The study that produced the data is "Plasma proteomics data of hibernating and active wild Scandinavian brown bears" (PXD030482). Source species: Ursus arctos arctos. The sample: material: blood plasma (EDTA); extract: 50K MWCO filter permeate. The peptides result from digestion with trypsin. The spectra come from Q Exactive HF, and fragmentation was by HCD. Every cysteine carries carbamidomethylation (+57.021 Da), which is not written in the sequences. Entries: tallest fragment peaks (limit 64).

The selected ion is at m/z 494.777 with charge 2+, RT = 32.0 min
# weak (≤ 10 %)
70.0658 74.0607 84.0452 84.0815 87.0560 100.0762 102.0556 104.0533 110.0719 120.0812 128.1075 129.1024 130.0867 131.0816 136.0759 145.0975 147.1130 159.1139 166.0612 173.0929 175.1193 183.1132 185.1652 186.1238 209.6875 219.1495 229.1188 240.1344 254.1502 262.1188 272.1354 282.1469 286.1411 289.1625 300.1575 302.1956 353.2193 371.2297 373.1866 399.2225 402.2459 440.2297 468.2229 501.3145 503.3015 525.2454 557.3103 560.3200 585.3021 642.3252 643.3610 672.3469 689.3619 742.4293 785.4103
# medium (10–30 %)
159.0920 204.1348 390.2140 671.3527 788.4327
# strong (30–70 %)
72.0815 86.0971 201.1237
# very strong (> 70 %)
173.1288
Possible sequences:
#1 SLVT(fo)GLWGK 90%
Mods: formylation on T4; Chemical formula: C46H73N11O13; Calculated mass: 987.5389 Da; Share of listed intensity explained: 75%; Bond coverage: 7 of 8
Assignments:
ion	m/z
a_2	173.1288
immonium V	72.0815
immonium L/I	86.0971
b_2	201.1237
y_3	390.2140
y_6-H2O	671.3527
y_7	788.4327
immonium W	159.0920
y_2	204.1348
y_1-H2O	129.1024
immonium K-NH3	84.0815
y_5	560.3200
y_1	147.1130
y_6	689.3619
int LVT(fo)G	399.2225
y_1-NH3	130.0867
y_4	503.3015
int T(fo)GL-H2O	282.1469
b_2-H2O	183.1132
y_2-H2O	186.1238
int VT(fo)	229.1188
y_3-NH3	373.1866
int T(fo)GL	300.1575
int VT(fo)G	286.1411